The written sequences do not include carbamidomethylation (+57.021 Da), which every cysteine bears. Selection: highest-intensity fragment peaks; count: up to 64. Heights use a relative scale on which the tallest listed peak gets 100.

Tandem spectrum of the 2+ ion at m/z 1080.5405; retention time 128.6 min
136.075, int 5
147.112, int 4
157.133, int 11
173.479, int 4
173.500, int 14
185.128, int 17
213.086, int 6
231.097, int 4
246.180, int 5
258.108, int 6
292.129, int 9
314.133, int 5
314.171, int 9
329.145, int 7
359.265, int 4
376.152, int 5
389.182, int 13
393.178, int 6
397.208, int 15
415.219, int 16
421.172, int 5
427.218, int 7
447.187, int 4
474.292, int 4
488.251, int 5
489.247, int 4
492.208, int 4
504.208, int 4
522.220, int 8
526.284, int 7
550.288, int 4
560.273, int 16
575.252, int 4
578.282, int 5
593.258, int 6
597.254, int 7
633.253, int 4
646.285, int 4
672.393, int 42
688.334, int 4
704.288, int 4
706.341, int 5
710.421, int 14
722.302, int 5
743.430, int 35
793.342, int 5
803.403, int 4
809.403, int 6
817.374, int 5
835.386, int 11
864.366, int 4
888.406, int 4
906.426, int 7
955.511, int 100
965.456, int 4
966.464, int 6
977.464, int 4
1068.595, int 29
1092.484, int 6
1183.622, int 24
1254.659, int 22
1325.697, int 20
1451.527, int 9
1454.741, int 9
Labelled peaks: y1 +K = 147.112, y2 +V = 246.180, y3 +L = 359.265, y4 +D = 474.292, y6 +PT = 672.393, y7 +A = 743.430, y9 +PD = 955.511, y10 +L = 1068.595, y11 +D = 1183.622, y12 +A = 1254.659, y13 +A = 1325.697, y14 +E = 1454.741, b2 +AI = 185.128, b3 +E = 314.171, b4 +T = 415.219, b5 +Y = 578.282, b6 +Q = 706.341, b7 +E = 835.386, b8 +A = 906.426, b9 +A = 977.464, b10 +D = 1092.484, y10-NH3 2+ = 526.284, b4-H2O = 397.208, b5-H2O = 560.273, b6-H2O = 688.334, b7-H2O = 817.374, b8-H2O = 888.406, a2 = 157.133, a5 = 550.288, internal-PD = 213.086, internal-ET = 231.097, internal-QE = 258.108, internal-YQ = 292.129, internal-PTD = 314.133, internal-QEA = 329.145, internal-TYQ = 393.178, internal-YQE = 421.172, internal-PTDL = 427.218, internal-YQEA = 492.208, internal-ETYQ = 522.220, internal-PDAPTD = 597.254, imm Y = 136.075
Proposed sequence: AIETYQEAADLPDAPTDLVK
Estimated confidence: 99%
Other contenders: -
Calculated monoisotopic mass: 2159.0634 Da
Precursor error: +1.4 ppm
Share of listed intensity explained: 80%
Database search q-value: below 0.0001
Protein's organism: Mus musculus
Observed mass: 2159.066 Da

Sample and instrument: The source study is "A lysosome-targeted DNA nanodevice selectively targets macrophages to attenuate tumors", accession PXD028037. Species: Mus musculus. The protease used was trypsin. Note that the data were acquired on Orbitrap Fusion Lumos with HCD fragmentation.